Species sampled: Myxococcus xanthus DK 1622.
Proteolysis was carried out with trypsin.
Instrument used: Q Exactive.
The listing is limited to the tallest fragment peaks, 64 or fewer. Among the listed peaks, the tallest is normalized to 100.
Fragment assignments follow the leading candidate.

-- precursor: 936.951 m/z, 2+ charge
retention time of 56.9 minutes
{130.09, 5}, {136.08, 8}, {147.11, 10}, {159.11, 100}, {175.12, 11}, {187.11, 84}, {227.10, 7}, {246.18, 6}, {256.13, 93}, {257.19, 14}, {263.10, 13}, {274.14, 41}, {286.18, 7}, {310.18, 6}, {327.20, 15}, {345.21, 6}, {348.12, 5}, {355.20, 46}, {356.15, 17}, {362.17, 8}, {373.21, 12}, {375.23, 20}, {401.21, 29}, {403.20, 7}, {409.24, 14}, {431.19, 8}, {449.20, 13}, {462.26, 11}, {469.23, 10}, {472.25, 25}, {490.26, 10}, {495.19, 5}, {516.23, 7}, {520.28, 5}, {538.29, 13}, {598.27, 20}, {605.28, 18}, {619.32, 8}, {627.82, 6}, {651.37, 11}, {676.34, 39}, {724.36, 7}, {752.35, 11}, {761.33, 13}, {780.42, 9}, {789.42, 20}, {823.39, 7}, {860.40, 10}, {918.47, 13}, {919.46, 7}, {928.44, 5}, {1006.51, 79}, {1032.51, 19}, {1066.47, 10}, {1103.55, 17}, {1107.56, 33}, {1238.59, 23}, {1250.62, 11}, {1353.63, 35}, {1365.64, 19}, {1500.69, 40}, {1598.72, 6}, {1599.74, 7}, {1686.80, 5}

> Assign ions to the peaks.
147.11 -> y1 | 246.18 -> y2 | 409.24 -> y3 | 538.29 -> y4 | 651.37 -> y5 | 780.42 -> y6 | 1006.51 -> y8 | 1107.56 -> y9 | 1238.59 -> y10 | 1353.63 -> y11 | 1500.69 -> y12 | 1686.80 -> y14 | 187.11 -> b2 | 274.14 -> b3 | 373.21 -> b4 | 520.28 -> b5 | 130.09 -> y1-NH3 | 256.13 -> b3-H2O | 355.20 -> b4-H2O | 159.11 -> a2 | 345.21 -> a4 | 928.44 -> precursor-NH3++ | 227.10 -> PE internal | 263.10 -> FD internal | 348.12 -> DMT internal | 356.15 -> PEE internal | 362.17 -> VFD internal | 449.20 -> SVFD internal | 469.23 -> PEEL internal | 495.19 -> FDMT internal | 598.27 -> PEELE internal | 761.33 -> PEELEY internal | 136.08 -> immonium Y

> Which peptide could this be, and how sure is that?
#1 SVSVFDMTPEELEYVK, near certain

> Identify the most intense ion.
For m/z 159.11, the assignment is a2: the first 2 residues (SV), charge 1+, minus CO.

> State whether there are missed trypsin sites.
It has none.